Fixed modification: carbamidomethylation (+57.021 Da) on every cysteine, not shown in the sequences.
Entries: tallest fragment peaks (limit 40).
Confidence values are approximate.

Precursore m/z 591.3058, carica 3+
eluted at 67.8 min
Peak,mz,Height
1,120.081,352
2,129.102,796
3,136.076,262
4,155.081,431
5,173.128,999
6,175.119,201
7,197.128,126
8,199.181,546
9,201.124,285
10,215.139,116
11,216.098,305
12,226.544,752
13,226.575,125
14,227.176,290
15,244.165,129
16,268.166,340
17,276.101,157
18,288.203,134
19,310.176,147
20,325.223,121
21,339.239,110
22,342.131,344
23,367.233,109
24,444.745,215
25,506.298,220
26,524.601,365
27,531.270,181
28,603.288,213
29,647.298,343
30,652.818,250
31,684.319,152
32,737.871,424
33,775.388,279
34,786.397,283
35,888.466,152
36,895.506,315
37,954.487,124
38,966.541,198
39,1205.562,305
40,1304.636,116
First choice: SIPGLVSDDLKN(+0.98)DELR
ID confidence: 95%
Modifications: deamidation on N12
Theoretical neutral mass: 1770.9000 Da
Error: -2.5 ppm
Neutral mass: 1770.896 Da
Interpreted peaks:
- a2, 173.128
- y1, 175.119
- b2, 201.124
- int IPG, 268.166
- y2, 288.203
- int PGLV, 367.233
- y7^2, 444.745
- y14^3, 524.601
- y10^2, 603.288
- y5, 647.298
- y11^2, 652.818
- y13^2, 737.871
- y6, 775.388
- y14^2, 786.397
- y7, 888.466
- y10, 1205.562
- y11, 1304.636

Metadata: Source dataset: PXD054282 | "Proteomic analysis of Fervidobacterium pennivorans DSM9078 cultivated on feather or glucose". The biological material was derived from Fervidobacterium pennivorans DSM 9078. Sample details: strain: DSM 9078; genome: CP003260. Digested with trypsin. Acquired on Orbitrap Exploris 480.